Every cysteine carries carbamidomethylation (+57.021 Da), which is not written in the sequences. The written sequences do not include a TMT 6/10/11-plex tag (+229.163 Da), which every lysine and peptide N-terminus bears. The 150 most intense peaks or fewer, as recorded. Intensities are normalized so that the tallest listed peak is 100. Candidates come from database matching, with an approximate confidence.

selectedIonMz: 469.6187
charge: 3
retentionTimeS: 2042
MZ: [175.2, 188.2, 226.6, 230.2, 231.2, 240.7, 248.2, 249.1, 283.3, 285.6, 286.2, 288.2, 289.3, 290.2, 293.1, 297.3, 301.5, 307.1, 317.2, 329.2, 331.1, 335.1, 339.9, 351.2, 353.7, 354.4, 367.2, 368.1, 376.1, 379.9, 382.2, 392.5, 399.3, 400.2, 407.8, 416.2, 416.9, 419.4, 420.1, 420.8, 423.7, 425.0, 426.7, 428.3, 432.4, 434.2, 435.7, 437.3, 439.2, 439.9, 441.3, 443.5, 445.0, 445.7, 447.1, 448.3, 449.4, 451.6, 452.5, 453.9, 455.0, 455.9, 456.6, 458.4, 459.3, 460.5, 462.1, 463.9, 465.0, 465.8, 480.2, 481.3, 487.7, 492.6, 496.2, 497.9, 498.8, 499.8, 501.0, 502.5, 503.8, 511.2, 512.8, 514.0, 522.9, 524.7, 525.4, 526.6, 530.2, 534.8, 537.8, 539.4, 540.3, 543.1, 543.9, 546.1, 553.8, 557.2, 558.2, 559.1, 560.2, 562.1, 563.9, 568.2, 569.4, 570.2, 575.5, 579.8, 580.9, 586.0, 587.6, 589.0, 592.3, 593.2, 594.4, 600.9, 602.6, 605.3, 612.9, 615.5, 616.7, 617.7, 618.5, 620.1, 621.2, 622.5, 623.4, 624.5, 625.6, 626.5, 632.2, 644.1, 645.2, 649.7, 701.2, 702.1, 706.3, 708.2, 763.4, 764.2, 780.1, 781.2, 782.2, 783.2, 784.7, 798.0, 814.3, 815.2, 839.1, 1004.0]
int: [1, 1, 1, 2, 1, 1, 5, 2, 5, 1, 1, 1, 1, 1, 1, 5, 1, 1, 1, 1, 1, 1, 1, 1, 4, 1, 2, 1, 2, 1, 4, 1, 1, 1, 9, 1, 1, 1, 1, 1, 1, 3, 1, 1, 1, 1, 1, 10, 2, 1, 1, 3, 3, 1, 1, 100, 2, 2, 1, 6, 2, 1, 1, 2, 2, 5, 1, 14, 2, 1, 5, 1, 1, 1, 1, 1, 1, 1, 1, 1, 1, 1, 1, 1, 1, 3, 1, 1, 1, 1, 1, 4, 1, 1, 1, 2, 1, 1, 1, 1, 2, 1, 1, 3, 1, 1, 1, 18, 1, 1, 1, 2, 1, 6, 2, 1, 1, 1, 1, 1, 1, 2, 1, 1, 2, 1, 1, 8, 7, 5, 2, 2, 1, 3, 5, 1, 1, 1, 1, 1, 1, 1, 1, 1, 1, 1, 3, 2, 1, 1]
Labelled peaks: 297.3 (b(3)++), 353.7 (b(4)++), 367.2 (b(1)), 368.1 (b(1) isotope), 382.2 (b(5)++), 407.8 (y(7)++), 439.2 (b(6)++), 480.2 (b(2)), 481.3 (b(2) isotope), 593.2 (b(3)), 644.1 (y(5)), 645.2 (y(5) isotope), 701.2 (y(6)), 702.1 (y(6) isotope), 814.3 (y(7)), 815.2 (y(7) isotope)
Putative peptide: HLILGNNQIR (99%)
Elemental formula: C59[13C]4H108N19[15N]O16 | Matched intensity: 15% | Backbone bonds with an ion: 6 of 9 | Protein match: Leucine-rich repeat and fibronectin type III domain-containing protein 1 (Lrfn1, Q2WF71) | Position in protein: 141-150 | Organism: Mus musculus | Measured neutral mass: 1405.834 Da | Residues whose order the peaks leave open: N7-R10

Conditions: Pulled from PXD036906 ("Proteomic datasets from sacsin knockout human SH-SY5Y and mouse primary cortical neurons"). The sample comes from Mus musculus. Protease for the digest: trypsin. These are CID spectra. Expect fragment mass errors of up to 0.5 m/z.